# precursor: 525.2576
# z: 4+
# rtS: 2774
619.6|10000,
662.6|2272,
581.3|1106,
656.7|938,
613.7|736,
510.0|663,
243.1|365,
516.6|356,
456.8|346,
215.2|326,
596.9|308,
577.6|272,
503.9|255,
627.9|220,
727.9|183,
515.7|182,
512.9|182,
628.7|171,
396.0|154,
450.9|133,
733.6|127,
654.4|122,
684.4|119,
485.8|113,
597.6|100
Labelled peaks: a2 at 215.2; b2 at 243.1; y8^2+ at 510.0; y15^3+ at 581.3; y10^2+ at 596.9; y16^3+ at 619.6; y17-H2O^3+ or y17-NH3^3+ at 656.7; y17^3+ at 662.6
Sequence: LEDGTKFDSSLDRNEPFK (confidence 99%)
Modified residues: none; Calculated mass: 2097.0015 Da; Matched intensity: 81%; Backbone bonds with an ion: 5 of 17; Observed mass: 2097.001 Da

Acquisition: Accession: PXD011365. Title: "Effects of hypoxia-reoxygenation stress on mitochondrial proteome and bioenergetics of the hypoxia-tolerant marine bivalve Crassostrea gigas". The origin of the sample is Magallana gigas. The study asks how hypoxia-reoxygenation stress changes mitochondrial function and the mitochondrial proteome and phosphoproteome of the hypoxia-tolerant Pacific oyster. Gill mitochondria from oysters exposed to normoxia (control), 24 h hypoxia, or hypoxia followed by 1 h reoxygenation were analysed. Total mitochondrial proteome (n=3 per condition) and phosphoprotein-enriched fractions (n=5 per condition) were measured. Sample details: material: gill mitochondria. The enzyme used for digestion was trypsin. The peptide ions were fragmented by CID. Fragments were measured at unit resolution, so match them within 0.5 m/z.